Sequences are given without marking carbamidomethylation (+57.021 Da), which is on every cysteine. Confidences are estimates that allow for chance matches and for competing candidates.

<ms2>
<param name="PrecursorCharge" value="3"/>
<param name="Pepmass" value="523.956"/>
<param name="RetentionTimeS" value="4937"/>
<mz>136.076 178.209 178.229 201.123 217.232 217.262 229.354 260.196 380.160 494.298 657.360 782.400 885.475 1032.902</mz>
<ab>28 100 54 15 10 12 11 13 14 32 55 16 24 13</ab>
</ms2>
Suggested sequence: ELK(+114.04)SLDIYSFIK
Confidence: 90%
Alternatives: nothing close
Modifications: a diglycine remnant of ubiquitin on K3
Elemental formula: C73H116N16O22
Monoisotopic mass: 1568.8450 Da
Share of listed intensity explained: 46%
Protein match: Translation initiation factor eIF2B subunit gamma (EIF2B3, Q9NR50)
Position in protein: 257-268
Residues the ladder does not order: E1-L5, D6-I7, S9-F10, I11-K12
Fragment assignments:
mz,ion
136.08,Y immonium
201.12,int SL
260.20,y2
494.30,y4
657.36,y5
782.40,b6-H2O
885.48,y7

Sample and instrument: The sample analysed here came from Homo sapiens. Sample details: strain: HEK293T; material: cells; genotype: mysterin RING finger and ATPase mutant (H4014N/K2426A/K2775A) overexpression; extract: K-ε-GG ubiquitin remnant peptide enrichment. Digested with trypsin. Peptides were fragmented with HCD and the spectra were recorded on Orbitrap Fusion Lumos.